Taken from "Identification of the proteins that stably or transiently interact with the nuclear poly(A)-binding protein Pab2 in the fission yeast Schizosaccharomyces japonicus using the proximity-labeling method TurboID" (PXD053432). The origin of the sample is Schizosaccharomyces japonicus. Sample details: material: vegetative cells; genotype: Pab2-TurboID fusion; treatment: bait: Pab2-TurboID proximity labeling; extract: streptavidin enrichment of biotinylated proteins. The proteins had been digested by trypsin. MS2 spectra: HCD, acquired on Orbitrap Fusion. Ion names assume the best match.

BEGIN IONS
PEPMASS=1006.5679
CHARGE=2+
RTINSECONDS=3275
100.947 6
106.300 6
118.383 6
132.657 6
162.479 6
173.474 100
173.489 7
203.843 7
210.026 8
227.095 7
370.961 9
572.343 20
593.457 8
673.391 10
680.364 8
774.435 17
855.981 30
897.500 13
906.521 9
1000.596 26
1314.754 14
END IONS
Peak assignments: y5 572.34, y6 673.39, y7 774.44, y9 1000.60, y12 1314.75, y16++ 855.98, y17++ 906.52, y17-H2O++ 897.50, b7-H2O 680.36
Potential peptides:
  LSTPEAVSNIILTTPTNLK (prob. 0.90)
Modifications: none | Formula: C89H154N22O30 | Mass error: +0.6 ppm | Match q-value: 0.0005 | Source protein: Acetolactate synthase regulatory unit (ilv6, T0S103) | Measured neutral mass: 2011.121 Da